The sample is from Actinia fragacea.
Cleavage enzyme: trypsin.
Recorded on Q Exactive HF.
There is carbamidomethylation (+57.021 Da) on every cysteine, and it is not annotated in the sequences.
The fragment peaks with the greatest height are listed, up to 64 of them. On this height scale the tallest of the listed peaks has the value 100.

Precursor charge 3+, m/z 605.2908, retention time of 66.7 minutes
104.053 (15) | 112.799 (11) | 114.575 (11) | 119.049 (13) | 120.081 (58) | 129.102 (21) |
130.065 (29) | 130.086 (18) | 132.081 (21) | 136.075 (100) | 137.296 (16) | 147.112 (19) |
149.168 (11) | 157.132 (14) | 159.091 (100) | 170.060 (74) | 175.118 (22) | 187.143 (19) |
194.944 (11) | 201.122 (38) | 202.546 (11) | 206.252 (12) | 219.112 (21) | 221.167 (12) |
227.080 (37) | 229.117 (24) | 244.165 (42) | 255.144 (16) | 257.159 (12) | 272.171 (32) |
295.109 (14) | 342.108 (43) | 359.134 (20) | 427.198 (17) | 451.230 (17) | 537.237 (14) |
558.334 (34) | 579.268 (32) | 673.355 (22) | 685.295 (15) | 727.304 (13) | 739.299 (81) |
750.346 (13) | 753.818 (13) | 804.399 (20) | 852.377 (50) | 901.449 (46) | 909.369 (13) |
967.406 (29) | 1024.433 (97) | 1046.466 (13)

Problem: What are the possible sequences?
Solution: YMLEVNYPMDNGIVR
Estimated confidence: confident

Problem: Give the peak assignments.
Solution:
  175.118 y_1
  558.334 y_5
  673.355 y_6
  804.399 y_7
  901.449 y_8
  451.230 y_8^2
  295.109 b_2
  537.237 b_4
  750.346 b_6
  257.159 y_2-17
  104.053 Imm-M
  136.075 Imm-Y

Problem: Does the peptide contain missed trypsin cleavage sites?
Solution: There are none.

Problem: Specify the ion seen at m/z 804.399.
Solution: m/z 804.399 corresponds to y_7, i.e. the last 7 residues (MDNGIVR), charge 1+.

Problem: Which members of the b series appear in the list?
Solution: b2, b4 and b6.

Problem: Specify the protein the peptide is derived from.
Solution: Actin-related protein 2 (LOC116289565, A0A6P8HB76, Actinia tenebrosa), residues 66 to 80.